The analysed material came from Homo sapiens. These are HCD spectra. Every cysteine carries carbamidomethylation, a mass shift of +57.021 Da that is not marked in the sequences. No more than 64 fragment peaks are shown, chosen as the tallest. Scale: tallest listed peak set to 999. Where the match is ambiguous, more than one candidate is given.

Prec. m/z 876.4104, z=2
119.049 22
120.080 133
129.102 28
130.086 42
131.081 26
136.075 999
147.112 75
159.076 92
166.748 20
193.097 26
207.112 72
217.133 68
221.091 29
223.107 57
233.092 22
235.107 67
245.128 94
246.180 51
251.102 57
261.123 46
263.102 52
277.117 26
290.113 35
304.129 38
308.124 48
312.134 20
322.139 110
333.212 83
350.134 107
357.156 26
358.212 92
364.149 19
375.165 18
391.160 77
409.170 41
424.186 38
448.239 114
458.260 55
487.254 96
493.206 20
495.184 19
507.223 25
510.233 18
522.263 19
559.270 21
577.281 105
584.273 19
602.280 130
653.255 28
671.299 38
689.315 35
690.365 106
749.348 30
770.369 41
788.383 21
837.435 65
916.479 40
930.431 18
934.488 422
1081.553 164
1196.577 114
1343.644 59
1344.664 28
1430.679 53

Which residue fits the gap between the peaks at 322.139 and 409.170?
The step is 87.031; serine (S) has residue mass 87.032 and matches it.

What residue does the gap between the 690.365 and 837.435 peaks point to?
Difference 147.070, in line with phenylalanine (F) (residue mass 147.068).

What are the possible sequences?
TGYSFDFPFLEDSVK
ID confidence: confident

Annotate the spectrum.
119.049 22 ?
120.080 133 immonium F
129.102 28 y1-H2O
130.086 42 y1-NH3
131.081 26 a2
136.075 999 immonium Y
147.112 75 y1
159.076 92 b2
166.748 20 ?
193.097 26 int GY-CO
207.112 72 int SF-CO
217.133 68 int FP-CO
221.091 29 int GY
223.107 57 int YS-CO
233.092 22 int YS-H2O
235.107 67 int SF
245.128 94 int FP
246.180 51 y2
251.102 57 int YS
261.123 46 ?
263.102 52 int FD
277.117 26 ?
290.113 35 int GYS-H2O
304.129 38 b3-H2O
308.124 48 int GYS
312.134 20 ?
322.139 110 b3
333.212 83 y3
350.134 107 int SFD
357.156 26 ?
358.212 92 int PFL
364.149 19 ?
375.165 18 ?
391.160 77 b4-H2O
409.170 41 b4
424.186 38 ?
448.239 114 y4
458.260 55 ?
487.254 96 int PFLE
493.206 20 ?
495.184 19 ?
507.223 25 int FDFP
510.233 18 ?
522.263 19 ?
559.270 21 y5-H2O
577.281 105 y5
584.273 19 ?
602.280 130 int PFLED
653.255 28 b6-H2O
671.299 38 ?
689.315 35 int PFLEDS
690.365 106 y6
749.348 30 ?
770.369 41 ?
788.383 21 ?
837.435 65 y7
916.479 40 y8-H2O
930.431 18 ?
934.488 422 y8
1081.553 164 y9
1196.577 114 y10
1343.644 59 y11
1344.664 28 ?
1430.679 53 y12

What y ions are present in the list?
y1, y2, y3, y4, y5, y6, y7, y8, y9, y10, y11 and y12.

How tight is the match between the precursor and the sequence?
Error -1.6 ppm vs. calculated m/z 876.4118.